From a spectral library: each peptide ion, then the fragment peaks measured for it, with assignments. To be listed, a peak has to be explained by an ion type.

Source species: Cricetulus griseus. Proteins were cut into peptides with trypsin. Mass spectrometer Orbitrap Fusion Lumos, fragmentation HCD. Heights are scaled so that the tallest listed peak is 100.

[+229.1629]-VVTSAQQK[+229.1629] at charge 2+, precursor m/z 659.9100
230.170 100 cleaved tag
301.244 21 a1
329.239 31 b1
376.277 26 y1
400.312 3 a2
428.308 13 b2
504.335 12 y2
529.356 10 b3
598.377 3 b4-H2O
615.368 3 y3-NH3
616.387 7 b4
632.393 9 y3
687.424 8 b5
703.431 8 y4
787.484 3 a6
790.462 10 y5
815.482 12 b6
874.484 3 y6-NH3
891.511 16 y6
943.540 4 b7
990.580 25 y7
Estimated confidence: very high, 99%

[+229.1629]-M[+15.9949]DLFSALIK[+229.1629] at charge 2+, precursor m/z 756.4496
120.081 3 imm. F
230.170 34 cleaved tag
376.276 27 y1
428.234 22 b2-CH4SO
489.361 10 y2
492.232 3 b2
541.318 11 b3-CH4SO
602.443 12 y3
605.315 2 b3
673.480 9 y4
688.386 11 b4-CH4SO
724.450 100 prec-CH4SO(2+)
760.513 11 y5
775.420 8 b5-CH4SO
846.456 14 b6-CH4SO
907.581 7 y6
910.455 2 b6
959.539 19 b7-CH4SO
1020.664 9 y7
1072.624 9 b8-CH4SO
1135.695 7 y8
Estimated confidence: very high, 99%

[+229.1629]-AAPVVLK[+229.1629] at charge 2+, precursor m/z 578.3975
169.097 2 internal AP
169.134 5 internal PV-CO
197.129 9 internal PV
230.171 100 cleaved tag
268.166 4 internal APV
273.213 27 a1
296.197 12 internal PVV
301.208 67 b1
344.251 28 y4(2+)
367.235 3 internal APVV
372.245 68 b2
376.277 50 y1
409.281 3 internal PVVL
469.297 8 b3
489.361 42 y2
540.372 11 a4
568.367 28 b4
588.429 34 y3
639.440 9 a5
667.434 33 b5
687.497 10 y4
752.525 2 a6
780.519 14 b6
784.550 78 y5
855.588 27 y6
Estimated confidence: very high, 99%